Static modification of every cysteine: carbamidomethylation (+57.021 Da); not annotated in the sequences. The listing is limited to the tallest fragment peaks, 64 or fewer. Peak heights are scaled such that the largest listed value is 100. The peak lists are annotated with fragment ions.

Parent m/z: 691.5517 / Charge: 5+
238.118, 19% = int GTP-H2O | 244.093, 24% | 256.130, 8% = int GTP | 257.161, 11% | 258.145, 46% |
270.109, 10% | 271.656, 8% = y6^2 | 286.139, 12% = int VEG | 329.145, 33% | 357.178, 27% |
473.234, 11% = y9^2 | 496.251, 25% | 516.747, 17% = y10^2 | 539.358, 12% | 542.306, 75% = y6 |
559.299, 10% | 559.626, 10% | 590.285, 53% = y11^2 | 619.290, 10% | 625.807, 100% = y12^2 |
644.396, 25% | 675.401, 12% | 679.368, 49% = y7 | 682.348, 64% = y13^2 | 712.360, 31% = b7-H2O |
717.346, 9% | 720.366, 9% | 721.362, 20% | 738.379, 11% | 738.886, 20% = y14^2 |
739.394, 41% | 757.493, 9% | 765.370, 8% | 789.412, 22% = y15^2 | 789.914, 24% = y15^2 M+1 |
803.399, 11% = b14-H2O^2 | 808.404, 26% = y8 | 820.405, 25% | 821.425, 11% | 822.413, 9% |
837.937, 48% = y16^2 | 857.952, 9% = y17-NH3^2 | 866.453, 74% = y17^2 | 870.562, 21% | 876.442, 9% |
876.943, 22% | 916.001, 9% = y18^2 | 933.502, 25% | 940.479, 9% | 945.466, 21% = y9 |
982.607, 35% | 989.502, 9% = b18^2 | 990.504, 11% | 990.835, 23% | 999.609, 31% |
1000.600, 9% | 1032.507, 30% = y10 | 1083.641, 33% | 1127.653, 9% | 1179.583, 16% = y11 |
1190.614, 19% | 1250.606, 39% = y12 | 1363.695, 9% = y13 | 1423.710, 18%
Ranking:
1. VVEGTPFECLKDTFVGPTLIAFSHEHPGAAAR [probable, 90%]
Theoretical neutral mass: 3452.7187 Da; Precursor mass error: +1.0 ppm; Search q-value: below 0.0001; Order not shown by the fragments: V1-F14, P27-R32

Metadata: Proteins were cut into peptides with trypsin. Setup: Q Exactive HF, HCD.